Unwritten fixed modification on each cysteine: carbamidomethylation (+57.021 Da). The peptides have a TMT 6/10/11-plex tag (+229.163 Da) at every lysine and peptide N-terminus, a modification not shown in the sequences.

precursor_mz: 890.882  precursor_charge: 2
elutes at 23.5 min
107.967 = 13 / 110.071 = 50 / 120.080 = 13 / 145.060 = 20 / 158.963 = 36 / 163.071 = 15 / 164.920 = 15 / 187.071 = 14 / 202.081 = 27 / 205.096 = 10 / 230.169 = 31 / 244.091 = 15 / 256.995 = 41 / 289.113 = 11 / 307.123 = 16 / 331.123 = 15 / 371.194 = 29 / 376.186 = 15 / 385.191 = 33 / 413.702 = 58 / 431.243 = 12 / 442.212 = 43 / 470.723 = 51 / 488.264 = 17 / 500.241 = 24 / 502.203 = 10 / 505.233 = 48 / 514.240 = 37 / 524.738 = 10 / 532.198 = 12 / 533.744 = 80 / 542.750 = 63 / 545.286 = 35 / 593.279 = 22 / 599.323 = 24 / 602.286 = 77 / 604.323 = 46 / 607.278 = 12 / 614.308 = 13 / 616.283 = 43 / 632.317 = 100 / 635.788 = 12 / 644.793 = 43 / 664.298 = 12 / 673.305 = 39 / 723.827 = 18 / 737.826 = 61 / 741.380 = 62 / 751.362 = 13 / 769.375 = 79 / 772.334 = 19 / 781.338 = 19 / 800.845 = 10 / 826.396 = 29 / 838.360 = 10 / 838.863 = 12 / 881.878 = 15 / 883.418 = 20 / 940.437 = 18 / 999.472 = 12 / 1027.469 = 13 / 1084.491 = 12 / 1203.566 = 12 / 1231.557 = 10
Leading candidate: GGSGGSHGGGSGFGGESGGS (confidence 99%)
Modified residues: only the fixed ones | Elemental formula: C67[13C]4H106N23[15N]O30 | Monoisotopic mass: 1779.7611 Da | Bond coverage: 17 of 19 | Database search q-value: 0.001 | Protein: Keratin, type I cytoskeletal 9 (KRT9, P35527) | Measured neutral mass: 1779.749 Da
Interpreted peaks:
163.07  y2
307.12  y4
431.24  b3
488.26  b4
545.29  b5
632.32  b6
769.38  b7
826.40  b8
883.42  b9
940.44  b10
470.72  b10²⁺
1027.47  b11
514.24  b11²⁺
1084.49  b12
542.75  b12²⁺
1231.56  b13
616.28  b13²⁺
644.79  b14²⁺
673.31  b15²⁺
737.83  b16²⁺
781.34  b17²⁺
838.36  b19²⁺
145.06  y2-H2O
202.08  y3-H2O
289.11  y4-H2O
532.20  y7-H2O
614.31  b6-H2O
751.36  b7-H2O
505.23  b11-H2O²⁺
533.74  b12-H2O²⁺
607.28  b13-H2O²⁺
635.79  b14-H2O²⁺
664.30  b15-H2O²⁺
772.33  b17-H2O²⁺
800.85  b18-H2O²⁺
604.32  a6
741.38  a7
999.47  a11
1203.57  a13
881.88  precursor-H2O²⁺
187.07  int GE
205.10  int GF
244.09  int GGE
331.12  int GGES
110.07  immonium H
120.08  immonium F
230.17  tag ion
838.86  b19²⁺ M+1

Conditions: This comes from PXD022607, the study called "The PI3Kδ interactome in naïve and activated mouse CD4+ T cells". Sample from Mus musculus. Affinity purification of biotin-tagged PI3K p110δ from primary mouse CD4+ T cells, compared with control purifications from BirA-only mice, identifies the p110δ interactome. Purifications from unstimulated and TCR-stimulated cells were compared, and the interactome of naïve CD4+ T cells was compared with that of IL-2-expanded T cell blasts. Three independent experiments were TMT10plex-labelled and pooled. Conditions of this sample: material: CD4+ T cell blasts; extract: streptavidin affinity purification; mixed: p110δ-AviTag vs control pull-down, unstimulated vs TCR-stimulated. The protease used was trypsin. Note that the data were acquired on Q Exactive Plus with HCD fragmentation.